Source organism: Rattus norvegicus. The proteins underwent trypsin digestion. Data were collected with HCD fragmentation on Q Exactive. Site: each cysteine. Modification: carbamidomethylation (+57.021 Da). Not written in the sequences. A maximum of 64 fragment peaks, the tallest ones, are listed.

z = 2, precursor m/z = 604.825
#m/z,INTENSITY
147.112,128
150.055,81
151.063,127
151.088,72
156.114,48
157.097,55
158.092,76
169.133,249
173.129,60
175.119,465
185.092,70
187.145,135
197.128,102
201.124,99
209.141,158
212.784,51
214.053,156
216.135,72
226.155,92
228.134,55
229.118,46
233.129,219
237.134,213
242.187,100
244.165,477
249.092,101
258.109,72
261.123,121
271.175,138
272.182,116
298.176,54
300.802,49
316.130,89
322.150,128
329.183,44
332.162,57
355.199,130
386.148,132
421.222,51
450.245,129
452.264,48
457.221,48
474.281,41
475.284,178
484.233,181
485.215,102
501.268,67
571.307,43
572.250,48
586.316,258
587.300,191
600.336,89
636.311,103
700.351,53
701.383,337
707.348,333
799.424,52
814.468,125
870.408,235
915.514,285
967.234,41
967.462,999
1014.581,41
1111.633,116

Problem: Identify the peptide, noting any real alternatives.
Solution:
1. LKPYAADFQR (confident)

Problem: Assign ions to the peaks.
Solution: 967.462 (y(8)); 175.119 (y(1)); 707.348 (y(6)); 870.408 (y(7)); 484.233 (y(8)(2+)); 450.245 (y(3)); 636.311 (y(5)); 242.187 (b(2)); 158.092 (y(1)-NH3); 258.109 (internal-AAD); 332.162 (internal-PYA)

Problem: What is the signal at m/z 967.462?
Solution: The signal at m/z 967.462 is annotated y(8): the last 8 residues (PYAADFQR), charge 1+.

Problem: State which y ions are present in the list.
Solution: y1, y3, y5, y6, y7 and y8.

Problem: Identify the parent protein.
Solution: 1,4-alpha-glucan branching enzyme (Gbe1, A0A0G2JTB2), residues 38 to 47.